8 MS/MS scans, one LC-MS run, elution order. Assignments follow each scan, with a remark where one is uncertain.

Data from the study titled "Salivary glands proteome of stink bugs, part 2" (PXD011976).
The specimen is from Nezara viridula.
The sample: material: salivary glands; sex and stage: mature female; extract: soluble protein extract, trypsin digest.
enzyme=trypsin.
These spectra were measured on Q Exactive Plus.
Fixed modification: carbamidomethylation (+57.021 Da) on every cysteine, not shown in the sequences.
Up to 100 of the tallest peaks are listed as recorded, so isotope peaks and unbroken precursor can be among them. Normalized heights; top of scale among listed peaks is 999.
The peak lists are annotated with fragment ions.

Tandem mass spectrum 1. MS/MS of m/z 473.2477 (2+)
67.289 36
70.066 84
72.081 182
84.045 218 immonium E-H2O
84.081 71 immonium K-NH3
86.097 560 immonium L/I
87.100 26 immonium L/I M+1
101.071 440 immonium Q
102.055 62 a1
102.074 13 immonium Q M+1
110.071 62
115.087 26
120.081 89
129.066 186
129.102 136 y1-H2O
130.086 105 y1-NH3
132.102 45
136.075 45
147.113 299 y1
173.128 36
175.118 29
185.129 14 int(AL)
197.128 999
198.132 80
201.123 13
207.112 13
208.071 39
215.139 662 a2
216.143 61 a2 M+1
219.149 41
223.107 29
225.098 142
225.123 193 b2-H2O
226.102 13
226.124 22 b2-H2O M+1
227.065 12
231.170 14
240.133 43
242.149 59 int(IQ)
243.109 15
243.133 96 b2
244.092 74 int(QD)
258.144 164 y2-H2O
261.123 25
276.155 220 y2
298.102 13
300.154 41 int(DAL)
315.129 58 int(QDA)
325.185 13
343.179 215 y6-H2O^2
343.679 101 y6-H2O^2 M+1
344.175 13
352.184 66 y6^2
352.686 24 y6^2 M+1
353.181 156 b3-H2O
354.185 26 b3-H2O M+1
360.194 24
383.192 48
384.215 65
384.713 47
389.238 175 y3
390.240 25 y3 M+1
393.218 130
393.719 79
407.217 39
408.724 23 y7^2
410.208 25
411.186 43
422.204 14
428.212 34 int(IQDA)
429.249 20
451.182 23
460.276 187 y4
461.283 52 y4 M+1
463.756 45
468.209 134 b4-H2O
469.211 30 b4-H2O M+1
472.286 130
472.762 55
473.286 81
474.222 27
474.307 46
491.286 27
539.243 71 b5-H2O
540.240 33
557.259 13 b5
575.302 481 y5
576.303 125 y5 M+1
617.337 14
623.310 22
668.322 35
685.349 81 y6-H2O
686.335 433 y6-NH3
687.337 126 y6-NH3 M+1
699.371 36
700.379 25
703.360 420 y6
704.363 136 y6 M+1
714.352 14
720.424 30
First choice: EIQDALEK
Probability correct: 99%

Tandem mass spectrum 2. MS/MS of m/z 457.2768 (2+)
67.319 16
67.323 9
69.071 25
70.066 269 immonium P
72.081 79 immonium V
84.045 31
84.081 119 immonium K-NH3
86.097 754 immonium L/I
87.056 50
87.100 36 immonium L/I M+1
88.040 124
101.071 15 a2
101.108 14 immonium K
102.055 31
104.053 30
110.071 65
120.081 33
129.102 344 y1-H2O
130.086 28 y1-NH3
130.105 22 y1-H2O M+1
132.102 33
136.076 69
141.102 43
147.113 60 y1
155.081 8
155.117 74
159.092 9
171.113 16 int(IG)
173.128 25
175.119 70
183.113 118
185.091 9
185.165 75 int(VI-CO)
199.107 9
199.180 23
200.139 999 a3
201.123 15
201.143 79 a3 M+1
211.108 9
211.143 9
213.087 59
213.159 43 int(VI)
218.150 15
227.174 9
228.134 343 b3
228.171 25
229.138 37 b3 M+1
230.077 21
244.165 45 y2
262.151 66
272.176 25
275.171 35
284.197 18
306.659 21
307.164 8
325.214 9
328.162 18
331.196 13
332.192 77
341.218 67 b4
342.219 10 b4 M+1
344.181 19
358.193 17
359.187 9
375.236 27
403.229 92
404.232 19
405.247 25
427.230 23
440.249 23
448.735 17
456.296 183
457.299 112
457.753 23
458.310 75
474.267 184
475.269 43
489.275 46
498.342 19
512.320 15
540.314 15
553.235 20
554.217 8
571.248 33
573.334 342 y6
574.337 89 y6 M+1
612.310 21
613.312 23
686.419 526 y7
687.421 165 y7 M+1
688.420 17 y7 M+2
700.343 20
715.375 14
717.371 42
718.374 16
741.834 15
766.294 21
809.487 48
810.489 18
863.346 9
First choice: AGVIGGSKPK
Probability correct: 35%
Also possible: anything else [65%]

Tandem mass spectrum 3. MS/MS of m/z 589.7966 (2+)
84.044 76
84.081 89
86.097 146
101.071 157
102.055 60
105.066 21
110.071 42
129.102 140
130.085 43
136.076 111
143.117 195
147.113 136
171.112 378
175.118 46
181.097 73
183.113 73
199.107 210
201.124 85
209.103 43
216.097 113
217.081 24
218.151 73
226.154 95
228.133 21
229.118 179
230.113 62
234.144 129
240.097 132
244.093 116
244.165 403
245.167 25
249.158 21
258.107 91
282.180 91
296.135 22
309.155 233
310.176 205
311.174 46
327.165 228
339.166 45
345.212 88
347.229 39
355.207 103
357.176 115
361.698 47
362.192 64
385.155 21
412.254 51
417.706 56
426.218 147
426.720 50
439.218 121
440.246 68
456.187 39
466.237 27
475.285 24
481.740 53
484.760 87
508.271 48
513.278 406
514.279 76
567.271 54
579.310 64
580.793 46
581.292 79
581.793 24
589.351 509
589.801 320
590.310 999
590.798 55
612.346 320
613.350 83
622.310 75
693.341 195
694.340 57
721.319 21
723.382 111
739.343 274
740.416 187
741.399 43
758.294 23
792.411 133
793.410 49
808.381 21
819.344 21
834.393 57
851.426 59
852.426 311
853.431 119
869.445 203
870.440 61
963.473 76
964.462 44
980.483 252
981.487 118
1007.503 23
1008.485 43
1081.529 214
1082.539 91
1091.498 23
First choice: unassigned

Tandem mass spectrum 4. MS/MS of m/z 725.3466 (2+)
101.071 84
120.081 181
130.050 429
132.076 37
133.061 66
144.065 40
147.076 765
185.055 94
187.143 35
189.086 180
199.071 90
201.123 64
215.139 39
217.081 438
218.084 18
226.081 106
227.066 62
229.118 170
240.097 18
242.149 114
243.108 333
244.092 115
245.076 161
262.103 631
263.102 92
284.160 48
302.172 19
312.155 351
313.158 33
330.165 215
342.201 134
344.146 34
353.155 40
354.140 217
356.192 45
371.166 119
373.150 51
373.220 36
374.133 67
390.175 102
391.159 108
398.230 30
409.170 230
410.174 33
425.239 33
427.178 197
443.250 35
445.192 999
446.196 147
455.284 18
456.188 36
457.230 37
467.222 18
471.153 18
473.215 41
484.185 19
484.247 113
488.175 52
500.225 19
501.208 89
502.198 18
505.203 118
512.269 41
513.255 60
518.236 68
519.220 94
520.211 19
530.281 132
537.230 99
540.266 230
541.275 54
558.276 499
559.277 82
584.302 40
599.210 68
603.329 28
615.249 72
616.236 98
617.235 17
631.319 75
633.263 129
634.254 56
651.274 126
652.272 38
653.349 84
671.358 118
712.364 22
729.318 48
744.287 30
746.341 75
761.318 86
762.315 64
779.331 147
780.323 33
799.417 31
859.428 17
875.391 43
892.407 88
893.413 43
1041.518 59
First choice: unassigned

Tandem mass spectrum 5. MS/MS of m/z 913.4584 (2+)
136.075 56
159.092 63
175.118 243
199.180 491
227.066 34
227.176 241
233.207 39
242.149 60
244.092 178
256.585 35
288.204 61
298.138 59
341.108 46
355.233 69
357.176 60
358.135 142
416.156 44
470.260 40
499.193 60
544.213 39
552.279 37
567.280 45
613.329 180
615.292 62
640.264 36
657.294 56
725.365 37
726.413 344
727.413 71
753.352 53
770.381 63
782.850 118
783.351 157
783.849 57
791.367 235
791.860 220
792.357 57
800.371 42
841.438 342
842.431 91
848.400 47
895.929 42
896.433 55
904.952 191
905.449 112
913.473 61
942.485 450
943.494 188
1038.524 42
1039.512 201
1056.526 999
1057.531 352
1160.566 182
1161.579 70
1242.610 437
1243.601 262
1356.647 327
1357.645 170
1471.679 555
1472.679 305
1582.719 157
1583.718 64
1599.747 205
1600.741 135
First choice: unassigned

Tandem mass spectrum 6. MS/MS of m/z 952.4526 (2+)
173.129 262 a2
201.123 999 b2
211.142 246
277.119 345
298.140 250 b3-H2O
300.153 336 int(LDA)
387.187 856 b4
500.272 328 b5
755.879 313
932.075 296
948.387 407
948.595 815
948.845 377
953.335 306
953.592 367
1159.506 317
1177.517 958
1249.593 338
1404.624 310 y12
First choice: SLDALAQQQMNVDDPMK
Probability correct: 60%
Also possible: anything else [40%]

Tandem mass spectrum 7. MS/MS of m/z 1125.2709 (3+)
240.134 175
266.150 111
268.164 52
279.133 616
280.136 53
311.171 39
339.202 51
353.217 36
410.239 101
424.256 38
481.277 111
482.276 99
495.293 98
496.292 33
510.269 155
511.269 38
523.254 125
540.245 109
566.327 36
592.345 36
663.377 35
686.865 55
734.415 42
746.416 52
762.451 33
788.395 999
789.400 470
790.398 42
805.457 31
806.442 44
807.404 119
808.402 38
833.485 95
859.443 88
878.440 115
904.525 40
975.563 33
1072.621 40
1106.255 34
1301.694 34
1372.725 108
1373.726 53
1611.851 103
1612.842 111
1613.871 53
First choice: no reliable match

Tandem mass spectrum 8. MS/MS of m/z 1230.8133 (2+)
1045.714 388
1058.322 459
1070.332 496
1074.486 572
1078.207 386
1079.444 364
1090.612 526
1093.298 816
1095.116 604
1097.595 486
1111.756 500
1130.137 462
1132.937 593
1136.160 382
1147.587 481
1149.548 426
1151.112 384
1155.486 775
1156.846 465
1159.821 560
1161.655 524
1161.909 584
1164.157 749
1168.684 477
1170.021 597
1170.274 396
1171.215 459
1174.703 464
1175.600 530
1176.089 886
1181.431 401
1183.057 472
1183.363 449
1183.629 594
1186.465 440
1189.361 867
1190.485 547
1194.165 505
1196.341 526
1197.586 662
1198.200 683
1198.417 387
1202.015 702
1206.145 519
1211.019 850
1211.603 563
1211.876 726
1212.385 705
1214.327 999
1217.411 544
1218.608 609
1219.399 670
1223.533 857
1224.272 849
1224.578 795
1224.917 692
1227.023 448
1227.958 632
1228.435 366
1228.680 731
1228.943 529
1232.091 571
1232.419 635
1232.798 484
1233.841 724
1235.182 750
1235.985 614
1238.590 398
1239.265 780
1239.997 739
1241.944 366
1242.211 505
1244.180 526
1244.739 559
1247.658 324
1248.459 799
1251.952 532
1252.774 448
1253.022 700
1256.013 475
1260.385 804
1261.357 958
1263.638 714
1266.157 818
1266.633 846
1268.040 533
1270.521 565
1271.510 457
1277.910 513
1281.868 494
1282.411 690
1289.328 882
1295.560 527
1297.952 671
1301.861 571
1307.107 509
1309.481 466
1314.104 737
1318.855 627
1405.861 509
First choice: unidentified